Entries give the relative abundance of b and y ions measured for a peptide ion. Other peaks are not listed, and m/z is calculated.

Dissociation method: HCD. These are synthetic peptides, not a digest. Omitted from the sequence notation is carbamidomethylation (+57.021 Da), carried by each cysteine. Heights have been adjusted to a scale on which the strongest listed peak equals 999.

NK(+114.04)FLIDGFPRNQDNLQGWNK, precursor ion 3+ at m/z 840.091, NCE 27
> 1081.542   999 y18 2+
> 1049.542   30 b8
> 1036.519   40 b17 2+
> 1008.008   539 y17 2+
> 951.466   470 y16 2+
> 902.473   20 b7
> 894.924   340 y15 2+
> 887.437   20 b14 2+
> 859.442   80 y7
> 845.452   50 b6
> 837.411   390 y14 2+
> 808.900   50 y13 2+
> 745.399   30 y6
> 735.366   150 y12 2+
> 632.315   40 y5
> 617.341   90 b4
> 504.257   240 y4
> 447.235   30 y3
> 357.188   270 b2
> 261.156   90 y2
> 147.113   40 y1

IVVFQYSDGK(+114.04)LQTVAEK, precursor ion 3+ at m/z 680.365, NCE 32
> 1452.733   350 y12
> 1289.670   430 y11
> 1202.638   220 y10
> 1087.611   270 y9
> 1030.589   70 y8
> 963.502   40 y16 2+
> 913.968   150 y15 2+
> 864.434   150 y14 2+
> 790.899   40 y13 2+
> 788.451   450 y7
> 726.870   180 y12 2+
> 675.367   290 y6
> 645.338   70 y11 2+
> 547.309   280 y5
> 544.309   70 y9 2+
> 446.261   150 y4
> 347.193   440 y3
> 312.228   130 b3
> 213.160   999 b2
> 147.113   190 y1

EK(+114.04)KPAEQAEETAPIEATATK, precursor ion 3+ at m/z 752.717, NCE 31
> 1426.681   20 b12
> 1331.669   30 y13
> 1260.632   60 y12
> 1254.596   20 b10
> 1131.589   140 y11
> 1125.553   30 b9
> 1002.547   230 y10
> 996.511   50 b8
> 942.981   30 y18 2+
> 925.474   50 b7
> 901.499   200 y9
> 883.434   20 b15 2+
> 878.934   20 y17 2+
> 830.462   999 y8
> 797.415   30 b6
> 733.409   60 y7
> 713.844   80 b12 2+
> 678.326   80 b11 2+
> 668.373   20 b5
> 666.338   30 y13 2+
> 627.802   70 b10 2+
> 620.325   130 y6
> 563.280   60 b9 2+
> 500.283   20 b3
> 498.759   50 b8 2+
> 491.282   80 y5
> 463.241   20 b7 2+
> 451.253   50 y9 2+
> 420.245   50 y4
> 415.735   330 y8 2+
> 399.211   10 b6 2+
> 372.188   60 b2
> 319.198   30 y3
> 248.160   30 y2
> 147.113   20 y1

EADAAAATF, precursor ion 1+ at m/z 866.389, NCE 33
> 600.262   190 b7
> 529.225   789 b6
> 458.188   999 b5
> 387.151   749 b4
> 338.171   40 y3
> 316.114   420 b3
> 267.134   250 y2
> 201.087   310 b2
> 166.086   50 y1

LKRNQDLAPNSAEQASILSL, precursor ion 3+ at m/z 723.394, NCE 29
> 1437.745   50 b13
> 1308.702   40 b12
> 1237.665   30 b11
> 1229.637   20 y12
> 1019.040   60 b19 2+
> 975.524   150 b18 2+
> 939.537   410 b8
> 918.982   370 b17 2+
> 868.500   110 b7
> 862.440   599 b16 2+
> 818.924   300 b15 2+
> 783.405   330 b14 2+
> 755.416   100 b6
> 719.376   410 b13 2+
> 654.855   340 b12 2+
> 640.389   20 b5
> 619.336   120 b11 2+
> 575.820   60 b10 2+
> 518.799   30 b9 2+
> 470.272   130 b8 2+
> 434.754   40 b7 2+
> 378.212   40 b6 2+
> 332.218   120 y3
> 219.134   999 y2
> 132.102   420 y1

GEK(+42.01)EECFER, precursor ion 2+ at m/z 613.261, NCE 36
> 1039.451   390 y7
> 869.346   999 y6
> 740.303   739 y5
> 611.261   430 y4
> 520.229   40 y7 2+
> 486.219   20 b4
> 451.230   160 y3
> 357.177   190 b3
> 304.162   120 y2
> 187.071   140 b2
> 175.119   300 y1

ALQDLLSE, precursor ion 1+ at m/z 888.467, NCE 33
> 654.382   100 b6
> 541.298   470 b5
> 428.214   999 b4
> 313.187   190 b3
> 235.092   130 y2
> 185.128   140 b2

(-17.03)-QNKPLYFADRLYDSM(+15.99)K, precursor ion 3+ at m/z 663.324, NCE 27
> 1424.651   10 y11
> 1114.520   10 y9
> 1060.510   30 b9
> 928.456   10 y7
> 921.430   50 b15 2+
> 874.446   20 b7
> 847.912   50 b14 2+
> 817.898   999 y13 2+
> 804.396   420 b13 2+
> 772.355   20 y6
> 769.371   90 y12 2+
> 727.377   70 b6
> 712.829   190 y11 2+
> 665.351   40 b11 2+
> 659.271   20 y5
> 631.298   140 y10 2+
> 608.809   30 b10 2+
> 564.314   90 b5
> 557.763   60 y9 2+
> 522.245   10 y8 2+
> 496.207   30 y4
> 464.731   80 y7 2+
> 451.230   40 b4
> 381.180   330 y3
> 354.177   110 b3
> 294.148   30 y2
> 226.119   180 b4 2+
> 226.082   10 b2
> 147.113   150 y1

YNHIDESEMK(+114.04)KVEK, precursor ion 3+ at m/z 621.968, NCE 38
> 1092.572   140 y8
> 1005.540   130 y7
> 988.401   190 b8
> 876.497   220 y6
> 772.326   130 b6
> 745.457   390 y5
> 725.366   170 y11 2+
> 668.824   130 y10 2+
> 643.283   320 b5
> 546.790   100 y8 2+
> 528.257   250 b4
> 503.319   519 y4
> 415.172   999 b3
> 375.224   390 y3
> 278.114   150 b2
> 276.155   410 y2
> 147.113   849 y1

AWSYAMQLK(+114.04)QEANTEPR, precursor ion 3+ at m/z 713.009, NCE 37
> 1558.764   40 y12
> 1427.724   130 y11
> 1299.665   300 y10
> 1186.581   420 y9
> 944.443   769 y8
> 816.385   539 y7
> 687.342   509 y6
> 616.305   280 y5
> 502.262   150 y4
> 401.214   80 y3
> 345.156   90 b3
> 272.172   999 y2
> 258.124   440 b2
> 175.119   160 y1